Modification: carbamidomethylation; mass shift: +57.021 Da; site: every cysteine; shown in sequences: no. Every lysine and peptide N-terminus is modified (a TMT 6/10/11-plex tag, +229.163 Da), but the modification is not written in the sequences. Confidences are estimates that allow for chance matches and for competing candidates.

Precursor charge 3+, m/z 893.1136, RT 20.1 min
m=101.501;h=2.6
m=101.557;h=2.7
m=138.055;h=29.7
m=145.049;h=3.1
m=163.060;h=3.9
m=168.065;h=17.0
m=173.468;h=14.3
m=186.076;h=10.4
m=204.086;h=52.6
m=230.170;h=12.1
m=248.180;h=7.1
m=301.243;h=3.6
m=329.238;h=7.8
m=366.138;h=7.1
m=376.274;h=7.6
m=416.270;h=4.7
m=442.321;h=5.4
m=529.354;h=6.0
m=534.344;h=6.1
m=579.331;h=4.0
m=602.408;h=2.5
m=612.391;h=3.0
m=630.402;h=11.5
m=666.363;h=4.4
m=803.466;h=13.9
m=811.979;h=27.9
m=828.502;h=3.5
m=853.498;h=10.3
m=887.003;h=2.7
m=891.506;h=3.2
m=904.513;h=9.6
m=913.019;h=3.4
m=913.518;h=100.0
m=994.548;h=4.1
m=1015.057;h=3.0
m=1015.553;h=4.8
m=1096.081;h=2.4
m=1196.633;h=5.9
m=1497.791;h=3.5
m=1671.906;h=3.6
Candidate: VLSTPTFN(+1054.37)GTK
Conf.: highly likely
Monoisotopic mass: 2676.3145 Da
Backbone bonds with an ion: 7 of 10
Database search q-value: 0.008
Protein match: Dienelactone hydrolase domain-containing protein (CTHT_0022020, G0S3Z9)
Stretches of unproven order: P5-T6, F7-N8, G9-T10
Ions assigned:
138.06	HexNAc fragment
168.07	HexNAc-2H2O
186.08	HexNAc-H2O
204.09	HexNAc
230.17	whole tag
301.24	a1
329.24	b1
366.14	HexHexNAc
376.27	y1
442.32	b2
529.35	b3
534.34	y3
602.41	a4
612.39	b4-H2O
630.40	b4
811.98	Y0++
828.50	b6
913.52	Y1++
1015.06	Y2++
1015.55	Y2++ iso1
1096.08	Y3++

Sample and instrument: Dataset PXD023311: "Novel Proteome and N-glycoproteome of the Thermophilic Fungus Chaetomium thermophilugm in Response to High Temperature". The material is from Thermochaetoides thermophila. Sample conditions: strain: CGMCC 3.17990; material: mycelium; medium: CCM medium; time: 3 days growth; temperature: 30, 50 and 55 °C mixed in one TMT set; fraction: 3. Proteolytic enzyme: trypsin. The instrument in this experiment was Q Exactive Plus; ions were fragmented by HCD.